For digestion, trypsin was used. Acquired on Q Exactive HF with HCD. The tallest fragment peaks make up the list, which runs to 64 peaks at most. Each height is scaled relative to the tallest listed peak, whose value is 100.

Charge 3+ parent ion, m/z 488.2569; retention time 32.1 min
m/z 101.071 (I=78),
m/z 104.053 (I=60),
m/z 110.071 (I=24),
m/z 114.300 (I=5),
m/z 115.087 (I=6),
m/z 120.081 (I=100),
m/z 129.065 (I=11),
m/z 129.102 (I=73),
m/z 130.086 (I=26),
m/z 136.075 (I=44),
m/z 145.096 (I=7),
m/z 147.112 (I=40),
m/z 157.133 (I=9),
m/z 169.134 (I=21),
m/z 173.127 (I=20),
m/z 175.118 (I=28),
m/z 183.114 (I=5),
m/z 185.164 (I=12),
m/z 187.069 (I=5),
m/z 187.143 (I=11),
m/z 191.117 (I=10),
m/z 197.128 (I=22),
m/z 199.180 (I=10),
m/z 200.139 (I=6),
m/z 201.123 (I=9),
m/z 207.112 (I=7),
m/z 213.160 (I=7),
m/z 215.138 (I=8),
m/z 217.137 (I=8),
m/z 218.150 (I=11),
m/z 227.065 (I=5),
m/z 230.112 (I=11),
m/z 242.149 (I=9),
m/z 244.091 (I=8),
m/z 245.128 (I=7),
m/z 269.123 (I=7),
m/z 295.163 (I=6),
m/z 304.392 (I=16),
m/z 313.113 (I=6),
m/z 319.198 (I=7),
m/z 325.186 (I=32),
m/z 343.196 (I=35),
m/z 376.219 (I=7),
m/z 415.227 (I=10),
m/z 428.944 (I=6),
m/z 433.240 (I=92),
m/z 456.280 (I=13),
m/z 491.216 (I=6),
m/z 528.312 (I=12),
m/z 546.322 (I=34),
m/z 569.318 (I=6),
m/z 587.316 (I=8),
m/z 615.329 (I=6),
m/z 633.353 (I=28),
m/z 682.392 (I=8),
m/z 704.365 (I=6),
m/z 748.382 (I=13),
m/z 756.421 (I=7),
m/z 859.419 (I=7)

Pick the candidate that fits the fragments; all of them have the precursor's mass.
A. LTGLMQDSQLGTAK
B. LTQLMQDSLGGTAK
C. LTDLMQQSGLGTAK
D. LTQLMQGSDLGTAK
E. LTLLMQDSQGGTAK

B, LTQLMQDSLGGTAK.

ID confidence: 99%
Peaks accounted for:
- 147.112: y1 +K
- 218.150: y2 +A
- 319.198: y3 +T
- 376.219: y4 +G
- 433.240: y5 +G
- 546.322: y6 +L
- 633.353: y7 +S
- 748.382: y8 +D
- 215.138: b2 +LT
- 343.196: b3 +Q
- 456.280: b4 +L
- 587.316: b5 +M
- 129.102: y1-H2O
- 130.086: y1-NH3
- 200.139: y2-H2O
- 201.123: y2-NH3
- 415.227: y5-H2O
- 528.312: y6-H2O
- 859.419: y9-NH3
- 197.128: b2-H2O
- 325.186: b3-H2O
- 187.143: a2
- 230.112: int. TQ
- 242.149: int. QL
- 244.091: int. QD
- 101.071: imm Q
- 104.053: imm M